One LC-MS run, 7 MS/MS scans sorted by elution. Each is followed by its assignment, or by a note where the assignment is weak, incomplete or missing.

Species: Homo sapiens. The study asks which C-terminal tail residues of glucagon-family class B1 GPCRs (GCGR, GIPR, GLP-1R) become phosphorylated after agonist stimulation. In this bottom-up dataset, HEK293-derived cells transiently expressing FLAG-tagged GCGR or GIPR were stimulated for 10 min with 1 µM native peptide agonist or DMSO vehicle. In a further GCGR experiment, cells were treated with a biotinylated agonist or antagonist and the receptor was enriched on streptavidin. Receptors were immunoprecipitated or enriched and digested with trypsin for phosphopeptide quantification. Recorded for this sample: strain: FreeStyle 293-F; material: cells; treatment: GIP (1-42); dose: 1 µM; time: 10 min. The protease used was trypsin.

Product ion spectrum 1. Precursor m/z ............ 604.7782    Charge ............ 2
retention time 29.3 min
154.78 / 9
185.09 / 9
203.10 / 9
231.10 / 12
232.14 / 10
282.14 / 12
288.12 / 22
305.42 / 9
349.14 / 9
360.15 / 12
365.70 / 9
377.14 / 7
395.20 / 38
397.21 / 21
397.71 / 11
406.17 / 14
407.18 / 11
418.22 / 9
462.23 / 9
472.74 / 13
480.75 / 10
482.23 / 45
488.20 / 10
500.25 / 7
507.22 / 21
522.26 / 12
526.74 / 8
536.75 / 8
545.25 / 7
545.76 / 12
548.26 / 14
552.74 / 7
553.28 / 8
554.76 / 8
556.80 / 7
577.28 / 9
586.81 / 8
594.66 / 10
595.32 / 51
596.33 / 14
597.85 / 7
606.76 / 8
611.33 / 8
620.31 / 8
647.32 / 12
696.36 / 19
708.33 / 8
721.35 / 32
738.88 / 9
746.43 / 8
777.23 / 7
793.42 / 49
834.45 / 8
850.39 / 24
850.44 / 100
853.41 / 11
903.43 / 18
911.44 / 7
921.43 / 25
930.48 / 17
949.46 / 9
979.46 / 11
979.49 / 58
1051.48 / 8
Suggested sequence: TGEAETITSHY
ID confidence: high
Modified residues: none; Elemental formula: C51H77N13O21; Calculated monoisotopic mass: 1207.5357 Da; Intensity explained: 18%; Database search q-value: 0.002; Observed mass: 1207.542 Da; Residues whose order the peaks leave open: T1-E3, S9-Y11
Labelled peaks:
288.12  b3
406.17  y3
488.20  b5
507.22  y4
545.25  y10-H2O^2
620.31  y5
721.35  y6
850.39  y7
903.43  y8-H2O
921.43  y8

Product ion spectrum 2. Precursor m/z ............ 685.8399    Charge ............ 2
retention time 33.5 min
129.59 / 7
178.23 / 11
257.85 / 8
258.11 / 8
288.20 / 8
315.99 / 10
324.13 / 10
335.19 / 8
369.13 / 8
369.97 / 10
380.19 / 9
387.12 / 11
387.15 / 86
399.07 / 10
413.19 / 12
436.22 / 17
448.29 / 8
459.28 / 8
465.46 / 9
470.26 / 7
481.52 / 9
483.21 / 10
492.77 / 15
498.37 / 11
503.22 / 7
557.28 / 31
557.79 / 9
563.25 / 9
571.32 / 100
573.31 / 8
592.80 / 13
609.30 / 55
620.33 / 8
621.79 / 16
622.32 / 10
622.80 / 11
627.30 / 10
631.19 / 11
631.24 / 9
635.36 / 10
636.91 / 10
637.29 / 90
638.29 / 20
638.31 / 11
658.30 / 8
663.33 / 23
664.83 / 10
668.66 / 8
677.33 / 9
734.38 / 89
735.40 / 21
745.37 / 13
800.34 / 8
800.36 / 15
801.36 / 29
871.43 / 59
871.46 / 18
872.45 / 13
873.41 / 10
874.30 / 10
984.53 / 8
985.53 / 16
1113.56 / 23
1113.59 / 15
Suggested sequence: [Carbamidomethyl]-AEELHYPLGER
ID confidence: medium
Other candidates: AE[Carbamidomethyl]ELHYPLGER, very low
Observed mass: 1369.665 Da
Labelled peaks (first sequence):
258.11  b2
380.19  internal-ELH
387.15  b3
436.22  y7^2
492.77  y8^2
557.28  y9^2
571.32  y5
637.29  b5
677.33  prec-NH3^2
734.38  y6
800.36  b6
871.43  y7
984.53  y8
1113.56  y9

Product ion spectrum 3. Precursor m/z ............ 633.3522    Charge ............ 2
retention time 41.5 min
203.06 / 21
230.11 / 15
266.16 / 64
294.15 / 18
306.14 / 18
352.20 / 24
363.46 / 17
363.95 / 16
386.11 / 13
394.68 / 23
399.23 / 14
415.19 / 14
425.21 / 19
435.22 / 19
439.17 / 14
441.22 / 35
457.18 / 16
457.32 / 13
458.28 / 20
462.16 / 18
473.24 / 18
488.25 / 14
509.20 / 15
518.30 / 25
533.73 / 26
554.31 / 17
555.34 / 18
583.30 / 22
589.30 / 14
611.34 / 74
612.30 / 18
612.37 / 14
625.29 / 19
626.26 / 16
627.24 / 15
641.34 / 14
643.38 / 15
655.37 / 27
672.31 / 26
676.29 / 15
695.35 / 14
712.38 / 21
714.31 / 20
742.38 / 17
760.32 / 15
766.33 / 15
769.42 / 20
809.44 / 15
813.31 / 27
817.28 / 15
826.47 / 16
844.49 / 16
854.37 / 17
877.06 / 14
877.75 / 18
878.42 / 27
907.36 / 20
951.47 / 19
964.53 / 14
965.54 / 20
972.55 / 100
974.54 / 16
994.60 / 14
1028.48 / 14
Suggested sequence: [Carbamidomethyl]-HVFLTGPPGVGK
ID confidence: very low
Other candidates: H[Carbamidomethyl]VFLTGPPGVGK, very low
Observed mass: 1264.690 Da
Labelled peaks (first sequence):
266.16  a2
294.15  b2
441.22  b3
473.24  b9-H2O^2
554.31  b4
611.34  y7
655.37  b5
712.38  b6
809.44  b7
972.55  y10

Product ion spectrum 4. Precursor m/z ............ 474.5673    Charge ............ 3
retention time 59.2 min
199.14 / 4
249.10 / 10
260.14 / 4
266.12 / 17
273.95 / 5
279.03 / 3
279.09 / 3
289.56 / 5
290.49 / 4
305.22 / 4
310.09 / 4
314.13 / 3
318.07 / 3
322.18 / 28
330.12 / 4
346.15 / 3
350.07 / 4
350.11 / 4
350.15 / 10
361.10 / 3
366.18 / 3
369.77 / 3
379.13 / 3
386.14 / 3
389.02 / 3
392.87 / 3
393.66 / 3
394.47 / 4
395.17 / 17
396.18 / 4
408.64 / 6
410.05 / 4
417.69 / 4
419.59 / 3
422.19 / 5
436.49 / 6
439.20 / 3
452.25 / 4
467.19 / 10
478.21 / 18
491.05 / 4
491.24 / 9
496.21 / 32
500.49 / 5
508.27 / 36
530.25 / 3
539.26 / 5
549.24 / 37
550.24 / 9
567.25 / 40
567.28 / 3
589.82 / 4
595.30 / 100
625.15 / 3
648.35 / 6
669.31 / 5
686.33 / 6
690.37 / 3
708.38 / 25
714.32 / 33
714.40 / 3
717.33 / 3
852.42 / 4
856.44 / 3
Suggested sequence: [Carbamidomethyl]-AHETAFLSWFR
ID confidence: medium
Observed mass: 1420.680 Da
Labelled peaks:
266.12  b2
322.18  y2
395.17  b3
478.21  b4-H2O
491.24  y3-NH3
496.21  b4
508.27  y3
539.26  a5
549.24  b5-H2O
567.25  b5
595.30  y4
686.33  a6
690.37  y5-H2O
708.38  y5
714.32  b6

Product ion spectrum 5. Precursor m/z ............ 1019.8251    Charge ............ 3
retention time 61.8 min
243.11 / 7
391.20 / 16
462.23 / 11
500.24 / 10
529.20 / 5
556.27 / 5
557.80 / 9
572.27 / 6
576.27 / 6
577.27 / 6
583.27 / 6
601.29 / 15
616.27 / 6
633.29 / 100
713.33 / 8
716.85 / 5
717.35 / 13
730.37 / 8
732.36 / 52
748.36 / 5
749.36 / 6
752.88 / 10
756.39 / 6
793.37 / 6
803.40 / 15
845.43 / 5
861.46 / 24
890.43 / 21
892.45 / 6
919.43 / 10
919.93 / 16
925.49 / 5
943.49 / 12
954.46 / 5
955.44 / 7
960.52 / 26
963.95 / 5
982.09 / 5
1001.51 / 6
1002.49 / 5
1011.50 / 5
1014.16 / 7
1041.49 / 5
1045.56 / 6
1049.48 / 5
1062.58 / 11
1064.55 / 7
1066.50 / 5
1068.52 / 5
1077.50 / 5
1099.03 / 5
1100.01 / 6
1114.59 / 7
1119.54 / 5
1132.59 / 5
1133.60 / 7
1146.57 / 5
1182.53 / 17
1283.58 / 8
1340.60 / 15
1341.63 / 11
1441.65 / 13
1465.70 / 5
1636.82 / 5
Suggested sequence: not identified
Observed mass: 3056.453 Da

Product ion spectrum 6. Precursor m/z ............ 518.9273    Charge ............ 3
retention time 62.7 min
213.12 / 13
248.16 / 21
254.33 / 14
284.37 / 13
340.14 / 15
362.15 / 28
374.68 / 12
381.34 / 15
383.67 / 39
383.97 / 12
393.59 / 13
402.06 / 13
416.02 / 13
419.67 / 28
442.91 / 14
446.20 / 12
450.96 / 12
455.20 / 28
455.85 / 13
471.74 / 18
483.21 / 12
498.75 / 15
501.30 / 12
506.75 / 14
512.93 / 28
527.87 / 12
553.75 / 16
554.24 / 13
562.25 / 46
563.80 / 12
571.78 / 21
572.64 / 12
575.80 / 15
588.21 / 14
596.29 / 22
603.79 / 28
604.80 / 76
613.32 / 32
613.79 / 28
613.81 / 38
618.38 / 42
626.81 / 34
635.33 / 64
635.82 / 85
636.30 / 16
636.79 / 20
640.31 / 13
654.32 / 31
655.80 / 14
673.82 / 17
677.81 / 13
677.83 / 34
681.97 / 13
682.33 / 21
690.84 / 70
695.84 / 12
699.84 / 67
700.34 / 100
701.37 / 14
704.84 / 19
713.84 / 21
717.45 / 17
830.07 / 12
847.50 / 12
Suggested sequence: GVETIANDVVSLATK plus a calcium ion in place of two protons (+37.947 Da), site not determined
ID confidence: low
Observed mass: 1553.760 Da
Labelled peaks:
248.16  y2
501.30  y5-H2O
512.93  prec-H2O^3
575.80  y11-H2O^2
618.38  y6
626.81  y12-NH3^2
635.33  y12^2
690.84  y13-H2O^2
699.84  y13^2
700.34  y13^2 iso1
717.45  y7

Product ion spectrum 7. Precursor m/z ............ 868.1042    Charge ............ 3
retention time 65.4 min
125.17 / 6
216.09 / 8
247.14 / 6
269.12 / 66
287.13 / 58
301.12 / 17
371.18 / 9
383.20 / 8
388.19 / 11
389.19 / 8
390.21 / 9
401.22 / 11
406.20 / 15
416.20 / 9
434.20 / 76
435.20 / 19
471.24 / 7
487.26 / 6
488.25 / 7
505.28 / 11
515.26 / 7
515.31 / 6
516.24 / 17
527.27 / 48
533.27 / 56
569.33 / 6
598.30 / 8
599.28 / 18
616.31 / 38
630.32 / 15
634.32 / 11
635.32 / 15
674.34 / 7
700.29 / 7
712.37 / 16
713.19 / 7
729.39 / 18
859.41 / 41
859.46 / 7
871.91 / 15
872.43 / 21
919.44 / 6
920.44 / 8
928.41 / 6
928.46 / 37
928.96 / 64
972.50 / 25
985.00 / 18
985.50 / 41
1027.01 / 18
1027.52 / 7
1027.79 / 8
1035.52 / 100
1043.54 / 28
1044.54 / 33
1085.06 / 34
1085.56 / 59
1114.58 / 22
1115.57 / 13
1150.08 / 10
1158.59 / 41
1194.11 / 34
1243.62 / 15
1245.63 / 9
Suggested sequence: [Carbamidomethyl]-GTAFVTLLNGEQAEAAINAFHQSR
ID confidence: medium
Observed mass: 2601.291 Da
Labelled peaks:
269.12  b3-H2O
287.13  b3
301.12  internal-NGE
390.21  y3
416.20  b4-H2O
434.20  b4
505.28  a5
515.26  b5-H2O
527.27  y4
533.27  b5
616.31  b6-H2O
634.32  b6
674.34  y5
729.39  b7-H2O
859.41  y7
871.91  y16^2
919.44  y17-H2O^2
928.46  y17^2
928.96  y17^2 iso1
972.50  y8
985.00  y18^2
985.50  y18^2 iso1
1027.01  y19-NH3^2
1035.52  y19^2
1043.54  y9
1044.54  y9 iso1
1085.06  y20^2
1085.56  y20^2 iso1
1114.58  y10
1150.08  y21-NH3^2
1158.59  y21^2
1194.11  y22^2
1243.62  y11